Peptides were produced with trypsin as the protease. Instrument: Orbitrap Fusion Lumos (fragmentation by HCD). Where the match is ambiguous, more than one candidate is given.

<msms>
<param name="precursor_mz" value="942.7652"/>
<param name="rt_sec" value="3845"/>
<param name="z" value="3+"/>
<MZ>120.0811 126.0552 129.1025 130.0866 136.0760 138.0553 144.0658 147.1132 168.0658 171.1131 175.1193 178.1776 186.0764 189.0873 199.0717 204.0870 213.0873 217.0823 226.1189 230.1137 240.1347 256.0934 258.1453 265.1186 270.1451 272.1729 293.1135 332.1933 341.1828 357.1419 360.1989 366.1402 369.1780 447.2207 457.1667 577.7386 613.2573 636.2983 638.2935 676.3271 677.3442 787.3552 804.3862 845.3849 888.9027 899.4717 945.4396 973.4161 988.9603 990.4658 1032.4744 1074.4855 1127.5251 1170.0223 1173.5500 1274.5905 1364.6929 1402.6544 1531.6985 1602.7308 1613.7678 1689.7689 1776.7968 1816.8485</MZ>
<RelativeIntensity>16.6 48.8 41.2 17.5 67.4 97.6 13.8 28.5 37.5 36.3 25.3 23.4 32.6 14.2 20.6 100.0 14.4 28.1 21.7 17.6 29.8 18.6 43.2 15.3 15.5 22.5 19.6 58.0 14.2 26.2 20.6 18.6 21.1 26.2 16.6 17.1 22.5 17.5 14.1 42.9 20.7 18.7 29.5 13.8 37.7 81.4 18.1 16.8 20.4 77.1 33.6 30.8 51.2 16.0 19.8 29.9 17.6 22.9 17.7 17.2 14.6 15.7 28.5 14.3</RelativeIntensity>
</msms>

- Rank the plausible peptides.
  {"LGSETGSMSSISSAEQFHWQTQDGQK": "firm, 99%"}

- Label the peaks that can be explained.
  147.1132,y1
332.1933,y3
447.2207,y4
676.3271,y6
804.3862,y7
990.4658,y8
1127.5251,y9
1274.5905,y10
1402.6544,y11
1531.6985,y12
1602.7308,y13
1689.7689,y14
845.3849,y14²⁺
1776.7968,y15
888.9027,y15²⁺
945.4396,y16²⁺
988.9603,y17²⁺
1032.4744,y18²⁺
1170.0223,y21²⁺
171.1131,b2
258.1453,b3
129.1025,y1-H2O
130.0866,y1-NH3
787.3552,y7-NH3
240.1347,b3-H2O
369.1780,b4-H2O
189.0873,SE-CO internal
199.0717,SE-H2O internal
217.0823,SE internal
230.1137,QT internal
120.0811,immonium F

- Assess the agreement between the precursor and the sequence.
  Error +6.2 ppm vs. calculated m/z 942.7594.